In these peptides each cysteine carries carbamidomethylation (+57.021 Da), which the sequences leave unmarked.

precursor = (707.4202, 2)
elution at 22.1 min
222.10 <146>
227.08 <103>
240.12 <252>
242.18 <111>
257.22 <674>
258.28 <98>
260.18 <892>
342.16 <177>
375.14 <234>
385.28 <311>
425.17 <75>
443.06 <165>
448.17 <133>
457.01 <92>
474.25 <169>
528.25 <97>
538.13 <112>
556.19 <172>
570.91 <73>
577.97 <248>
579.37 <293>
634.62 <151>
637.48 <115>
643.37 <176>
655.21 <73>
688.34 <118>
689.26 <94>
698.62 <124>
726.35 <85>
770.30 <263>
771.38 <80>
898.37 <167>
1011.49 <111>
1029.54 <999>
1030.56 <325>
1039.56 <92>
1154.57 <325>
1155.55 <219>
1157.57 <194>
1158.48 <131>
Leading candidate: KKKPEDTIVDIK 99%
Modified residues: none | Calculated mass: 1412.8239 Da | Mass error: +1.4 ppm | Matched intensity: 72% | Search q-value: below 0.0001 | Protein match: Protein AroA(G) (aroA, P39912) | Location: 99-110 | Precursor neutral mass: 1412.826 Da
Interpreted peaks:
- 260.18: y2
- 375.14: y3
- 474.25: y4
- 688.34: y6
- 1029.54: y9
- 1157.57: y10
- 579.37: y10++
- 643.37: y11++
- 257.22: b2
- 385.28: b3
- 726.35: b6
- 1039.56: b9
- 1154.57: b10
- 577.97: b10++
- 242.18: y2-H2O
- 1011.49: y9-H2O
- 240.12: b2-NH3
- 698.62: precursor-H2O++
- 1030.56: y9 iso1
- 1155.55: b10 iso1
- 1158.48: y10 iso1

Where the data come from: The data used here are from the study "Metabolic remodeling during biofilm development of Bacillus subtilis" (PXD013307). Origin (species): Bacillus subtilis subsp. subtilis NCIB 3610 = ATCC 6051 = DSM 10. Sample details: strain: NCIB 3610; material: pellicle biofilm cells; time: 32 h. Protein cleavage by trypsin. Precursors were fragmented using HCD. The fragment scans are low resolution (about ±0.5 m/z).